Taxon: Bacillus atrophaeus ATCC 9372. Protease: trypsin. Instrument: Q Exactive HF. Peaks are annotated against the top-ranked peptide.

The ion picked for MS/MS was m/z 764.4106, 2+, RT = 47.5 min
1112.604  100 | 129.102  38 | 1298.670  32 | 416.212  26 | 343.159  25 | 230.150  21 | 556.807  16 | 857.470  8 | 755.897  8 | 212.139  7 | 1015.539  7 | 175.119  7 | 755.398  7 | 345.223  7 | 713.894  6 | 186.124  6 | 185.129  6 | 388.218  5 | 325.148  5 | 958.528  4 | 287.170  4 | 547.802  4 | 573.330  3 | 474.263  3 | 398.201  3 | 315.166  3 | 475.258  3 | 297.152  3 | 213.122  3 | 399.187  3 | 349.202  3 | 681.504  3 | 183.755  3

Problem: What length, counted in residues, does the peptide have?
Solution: It contains 15 residues.

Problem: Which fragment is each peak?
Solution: 175.119 y1, 345.223 y3, 474.263 y4, 573.330 y5, 857.470 y8, 958.528 y9, 1015.539 y10, 1112.604 y11, 556.807 y11++, 1298.670 y13, 713.894 y14++, 230.150 b2, 287.170 b3, 416.212 b4, 547.802 y11-H2O++, 212.139 b2-H2O, 213.122 b2-NH3, 398.201 b4-H2O, 399.187 b4-NH3, 388.218 a4, 755.398 precursor-H2O++, 755.897 precursor-NH3++, 186.124 internal KG, 315.166 internal KGE

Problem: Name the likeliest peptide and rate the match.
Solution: TKGEPGTGNIVEAVR
Assignment confidence: almost certain, 99%